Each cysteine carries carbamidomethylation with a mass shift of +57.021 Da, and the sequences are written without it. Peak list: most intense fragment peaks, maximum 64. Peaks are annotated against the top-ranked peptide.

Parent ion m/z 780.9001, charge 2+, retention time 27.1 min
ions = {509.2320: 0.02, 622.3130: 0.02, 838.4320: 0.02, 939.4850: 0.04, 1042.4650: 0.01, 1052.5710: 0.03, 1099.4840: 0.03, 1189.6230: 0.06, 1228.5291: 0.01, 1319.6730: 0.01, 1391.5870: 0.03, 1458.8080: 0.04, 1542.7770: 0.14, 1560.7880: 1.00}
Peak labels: 838.4320 = y7, 939.4850 = y8 +T, 1052.5710 = y9 +L, 1189.6230 = y10 +H, 509.2320 = b4, 622.3130 = b5 +L, 1560.7880 = precursor
Peptide call: ELEHLTTSFQSLR
Reliability: 0.90
Mods: none
Precursor mass error: -5.6 ppm
Backbone bonds with an ion: 4 of 12
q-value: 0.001
Protein match: Uncharacterized protein (PDIGIT_LOCUS855, A0A9W4U459)
Protein positions: 68-80
Order not fixed by the main ion series: E1-E3, T7-R13
Likely interfering peptide: VAYEGPYEGNGMFK (2+), giving 1042.4650 = y9, 1099.4840 = y10, 1228.5291 = y11, 1391.5870 = y12

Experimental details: Species sampled: Periconia digitata. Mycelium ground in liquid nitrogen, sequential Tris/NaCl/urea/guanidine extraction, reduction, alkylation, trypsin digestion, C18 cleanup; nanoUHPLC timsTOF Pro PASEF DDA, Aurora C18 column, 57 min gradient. Recorded for this sample: strain: Y3 (CNCM I-4278); material: mycelium. The peptides come from proteins digested with trypsin. Analysis was carried out on timsTOF Pro.